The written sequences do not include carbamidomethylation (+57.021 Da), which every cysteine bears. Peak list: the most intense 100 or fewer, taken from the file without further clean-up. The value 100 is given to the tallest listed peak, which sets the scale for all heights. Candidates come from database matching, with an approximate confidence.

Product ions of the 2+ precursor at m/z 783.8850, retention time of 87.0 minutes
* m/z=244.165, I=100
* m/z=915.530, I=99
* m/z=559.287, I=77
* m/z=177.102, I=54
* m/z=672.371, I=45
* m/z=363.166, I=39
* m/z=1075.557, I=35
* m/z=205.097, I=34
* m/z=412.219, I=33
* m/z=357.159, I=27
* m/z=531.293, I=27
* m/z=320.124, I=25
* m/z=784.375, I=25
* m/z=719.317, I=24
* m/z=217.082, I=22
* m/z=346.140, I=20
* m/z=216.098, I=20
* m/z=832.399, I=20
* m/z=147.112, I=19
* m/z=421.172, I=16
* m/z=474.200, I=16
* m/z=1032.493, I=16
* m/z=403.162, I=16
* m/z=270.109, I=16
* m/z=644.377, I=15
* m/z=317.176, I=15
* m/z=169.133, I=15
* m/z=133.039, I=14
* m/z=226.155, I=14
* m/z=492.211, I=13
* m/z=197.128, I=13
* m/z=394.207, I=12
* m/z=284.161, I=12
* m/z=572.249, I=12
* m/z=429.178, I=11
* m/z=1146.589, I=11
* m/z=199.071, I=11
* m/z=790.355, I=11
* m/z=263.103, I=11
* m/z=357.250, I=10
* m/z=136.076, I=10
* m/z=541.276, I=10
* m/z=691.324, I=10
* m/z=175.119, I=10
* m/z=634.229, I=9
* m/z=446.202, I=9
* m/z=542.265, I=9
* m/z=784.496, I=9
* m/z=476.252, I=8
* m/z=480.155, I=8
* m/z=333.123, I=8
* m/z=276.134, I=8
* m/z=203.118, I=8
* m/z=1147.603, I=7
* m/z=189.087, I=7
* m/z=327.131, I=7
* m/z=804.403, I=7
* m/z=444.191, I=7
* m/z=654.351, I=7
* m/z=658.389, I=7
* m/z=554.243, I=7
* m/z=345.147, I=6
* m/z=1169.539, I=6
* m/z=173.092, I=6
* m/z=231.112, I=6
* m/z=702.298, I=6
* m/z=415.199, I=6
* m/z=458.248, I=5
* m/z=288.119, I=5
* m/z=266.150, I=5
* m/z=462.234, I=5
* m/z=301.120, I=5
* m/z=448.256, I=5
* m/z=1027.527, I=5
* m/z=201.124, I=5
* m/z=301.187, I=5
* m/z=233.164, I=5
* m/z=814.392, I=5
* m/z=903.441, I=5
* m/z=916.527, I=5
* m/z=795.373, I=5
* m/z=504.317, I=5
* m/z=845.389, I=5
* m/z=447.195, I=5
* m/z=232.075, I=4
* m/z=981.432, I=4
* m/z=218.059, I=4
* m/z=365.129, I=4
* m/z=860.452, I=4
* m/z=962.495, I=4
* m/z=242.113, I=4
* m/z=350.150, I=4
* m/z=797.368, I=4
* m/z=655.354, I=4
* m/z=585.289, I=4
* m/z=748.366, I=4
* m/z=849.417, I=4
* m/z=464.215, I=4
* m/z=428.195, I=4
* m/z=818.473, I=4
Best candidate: GFDTACPVSQFIPK
Chance of being right: 99%
Other contenders: none close
Molecular formula: C71H107N17O21S | Theoretical neutral mass: 1565.7548 Da | Bond coverage: 10 of 13 | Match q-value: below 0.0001 | Protein: oxaloacetate tautomerase (g.26274, A0A1B6FND1) | Residues whose order the peaks leave open: G1-F2, V8-Q10
Marked peaks:
* 147.112 = y_1
* 244.165 = y_2
* 357.250 = y_3
* 504.317 = y_4
* 818.473 = y_7
* 915.530 = y_8
* 1075.557 = y_9
* 1146.589 = y_10
* 205.097 = b_2
* 320.124 = b_3
* 421.172 = b_4
* 492.211 = b_5
* 226.155 = y_2-H2O
* 403.162 = b_4-H2O
* 474.200 = b_5-H2O
* 634.229 = b_6-H2O
* 177.102 = a_2
* 464.215 = a_5
* 266.150 = internal-PVS-H2O
* 270.109 = internal-DTA-H2O
* 284.161 = internal-PVS
* 288.119 = internal-DTA
* 333.123 = internal-TAC
* 357.159 = internal-CPV
* 363.166 = internal-SQF
* 412.219 = internal-PVSQ
* 428.195 = internal-ACPV
* 444.191 = internal-CPVS
* 462.234 = internal-VSQF
* 476.252 = internal-SQFI
* 559.287 = internal-PVSQF
* 672.371 = internal-PVSQFI
* 916.527 = y_8 isotope

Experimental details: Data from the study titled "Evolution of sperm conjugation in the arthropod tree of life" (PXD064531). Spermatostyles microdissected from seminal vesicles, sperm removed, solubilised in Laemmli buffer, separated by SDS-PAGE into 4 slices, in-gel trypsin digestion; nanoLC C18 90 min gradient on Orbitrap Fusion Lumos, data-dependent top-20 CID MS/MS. The sample: organism: Cuerna striata; material: spermatostyles (pooled from several males); extract: SDS-PAGE gel slice, in-gel tryptic digest; fraction: gel slice 4. Digestion: trypsin. Instrument for these spectra: Orbitrap Fusion Lumos.